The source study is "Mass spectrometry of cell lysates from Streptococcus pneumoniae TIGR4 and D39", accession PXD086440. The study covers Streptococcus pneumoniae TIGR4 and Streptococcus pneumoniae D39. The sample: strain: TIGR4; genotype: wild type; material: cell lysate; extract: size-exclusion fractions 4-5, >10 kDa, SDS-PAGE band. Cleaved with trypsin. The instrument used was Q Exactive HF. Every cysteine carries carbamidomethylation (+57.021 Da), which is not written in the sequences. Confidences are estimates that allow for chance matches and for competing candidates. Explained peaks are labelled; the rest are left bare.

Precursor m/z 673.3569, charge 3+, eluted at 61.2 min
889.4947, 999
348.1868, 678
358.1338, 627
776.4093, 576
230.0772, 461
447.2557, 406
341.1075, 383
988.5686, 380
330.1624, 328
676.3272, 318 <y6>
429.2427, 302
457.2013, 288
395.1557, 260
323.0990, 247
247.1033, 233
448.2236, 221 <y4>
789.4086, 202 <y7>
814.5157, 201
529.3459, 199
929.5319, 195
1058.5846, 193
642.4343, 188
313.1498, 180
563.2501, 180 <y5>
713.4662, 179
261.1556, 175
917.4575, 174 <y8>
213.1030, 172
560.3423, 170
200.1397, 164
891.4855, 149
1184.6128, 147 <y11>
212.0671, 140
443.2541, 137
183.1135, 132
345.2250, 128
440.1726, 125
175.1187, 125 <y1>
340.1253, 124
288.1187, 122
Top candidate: VKAEYKDPAVQIIDESGR [90%]
Calculated mass: 2017.0480 Da
Error: +0.4 ppm
Matched intensity: 13%
Cleavages seen: 7 of 17
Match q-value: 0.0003
Protein match: Maltodextrin phosphorylase (malP, P29849)
Protein positions: 345-362
Organism: Streptococcus pneumoniae
Observed mass: 2017.049 Da
Another precursor seems to contribute: DNQVITDIVSNK, charge 2, m/z 673.35; its peaks: 230.0772 (b2); 261.1556 (y2); 348.1868 (y3); 358.1338 (b3); 447.2557 (y4); 457.2013 (b4); 560.3423 (y5); 776.4093 (y7); 889.4947 (y8); 988.5686 (y9)